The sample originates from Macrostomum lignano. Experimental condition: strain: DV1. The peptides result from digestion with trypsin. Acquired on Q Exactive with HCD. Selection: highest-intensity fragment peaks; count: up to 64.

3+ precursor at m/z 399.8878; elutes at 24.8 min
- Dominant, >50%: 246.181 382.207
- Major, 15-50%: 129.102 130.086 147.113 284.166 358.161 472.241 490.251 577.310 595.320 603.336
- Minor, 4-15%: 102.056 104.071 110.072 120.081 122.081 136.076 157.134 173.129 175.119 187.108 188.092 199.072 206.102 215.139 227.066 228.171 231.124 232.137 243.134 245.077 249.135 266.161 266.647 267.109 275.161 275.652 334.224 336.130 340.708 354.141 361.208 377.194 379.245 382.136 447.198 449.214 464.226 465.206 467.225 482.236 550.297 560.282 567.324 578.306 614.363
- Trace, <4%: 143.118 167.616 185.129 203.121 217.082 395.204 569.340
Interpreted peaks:
m/z 147.11: y1
m/z 246.18: y2
m/z 361.21: y3
m/z 490.25: y4
m/z 603.34: y5
m/z 266.16: b2
m/z 395.20: b3
m/z 482.24: b4
m/z 595.32: b5
m/z 129.10: y1-H2O
m/z 130.09: y1-NH3
m/z 228.17: y2-H2O
m/z 472.24: y4-H2O
m/z 249.14: b2-NH3
m/z 377.19: b3-H2O
m/z 464.23: b4-H2O
m/z 465.21: b4-NH3
m/z 577.31: b5-H2O
m/z 567.32: a5
m/z 199.07: int. ES-H2O
m/z 215.14: int. IE-CO
m/z 217.08: int. ES
m/z 227.07: int. ED-H2O
m/z 243.13: int. IE
m/z 245.08: int. ED
m/z 267.11: int. HE
m/z 336.13: int. HES-H2O
m/z 354.14: int. HES
m/z 358.16: int. IED
m/z 467.23: int. HESL
m/z 102.06: E immonium
m/z 110.07: H immonium
Putative peptide: KHESLIEDVK - 0.99
PTMs: none
Elemental formula: C52H88N14O18
Calculated mass: 1196.6401 Da
Precursor mass error: +1.2 ppm
Matched intensity: 60%
Backbone bonds with an ion: 8 of 9
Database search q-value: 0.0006
Observed mass: 1196.642 Da
Order not fixed by the main ion series: K1-H2